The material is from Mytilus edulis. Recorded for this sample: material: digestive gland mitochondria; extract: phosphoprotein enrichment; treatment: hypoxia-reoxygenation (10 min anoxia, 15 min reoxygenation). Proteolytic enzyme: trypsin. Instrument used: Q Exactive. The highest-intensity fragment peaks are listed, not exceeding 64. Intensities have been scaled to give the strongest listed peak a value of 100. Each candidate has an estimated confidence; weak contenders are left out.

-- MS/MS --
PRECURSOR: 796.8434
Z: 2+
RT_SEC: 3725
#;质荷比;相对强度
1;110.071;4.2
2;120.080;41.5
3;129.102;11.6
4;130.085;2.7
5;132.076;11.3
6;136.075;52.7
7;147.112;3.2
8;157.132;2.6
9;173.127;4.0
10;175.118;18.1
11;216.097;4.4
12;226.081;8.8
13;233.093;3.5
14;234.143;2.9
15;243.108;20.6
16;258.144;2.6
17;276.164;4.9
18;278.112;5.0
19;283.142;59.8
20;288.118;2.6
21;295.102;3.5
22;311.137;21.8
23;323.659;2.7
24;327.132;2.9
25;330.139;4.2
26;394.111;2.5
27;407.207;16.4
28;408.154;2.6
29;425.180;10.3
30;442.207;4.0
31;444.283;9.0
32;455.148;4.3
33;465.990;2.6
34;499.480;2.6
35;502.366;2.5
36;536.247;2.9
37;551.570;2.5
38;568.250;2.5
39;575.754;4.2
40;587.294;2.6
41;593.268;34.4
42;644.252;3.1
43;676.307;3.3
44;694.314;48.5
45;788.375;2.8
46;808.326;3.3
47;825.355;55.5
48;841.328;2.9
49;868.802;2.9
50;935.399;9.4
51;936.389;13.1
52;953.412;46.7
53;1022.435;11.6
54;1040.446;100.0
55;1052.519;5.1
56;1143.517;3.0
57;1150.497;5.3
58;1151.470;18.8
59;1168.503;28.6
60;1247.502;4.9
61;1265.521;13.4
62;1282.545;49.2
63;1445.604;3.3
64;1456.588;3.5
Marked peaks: immonium F = 120.080, immonium Y = 136.075, y1+ = 175.118, QS internal = 216.097, MT internal = 233.093, NQ internal = 243.108, y2+ = 276.164, YN internal = 278.112, a2+ = 283.142, TGE internal = 288.118, b2+ = 311.137, NQS internal = 330.139, y3+ = 407.207, b3-NH3+ = 408.154, b3+ = 425.180, y4+ = 536.247, y10-H2O++ = 575.754, y5+ = 593.268, y6-H2O+ = 676.307, y6+ = 694.314, y7-NH3+ = 808.326, y7+ = 825.355, y8-H2O+ = 935.399, y8-NH3+ = 936.389, y8+ = 953.412, y9-H2O+ = 1022.435, y9+ = 1040.446, y10-H2O+ = 1150.497, y10-NH3+ = 1151.470, y10+ = 1168.503, y11-NH3+ = 1265.521, y11+ = 1282.545, y12+ = 1445.604
Best candidate: FYNQSQMTGEMTR
Confidence in the match: secure
Lower-ranked matches: none found
Modified residues: none; Elemental formula: C66H101N19O23S2; Error: -2.3 ppm; Intensity explained: 85%; Bonds covered: 12 of 12; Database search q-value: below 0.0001; Residues the ladder does not order: none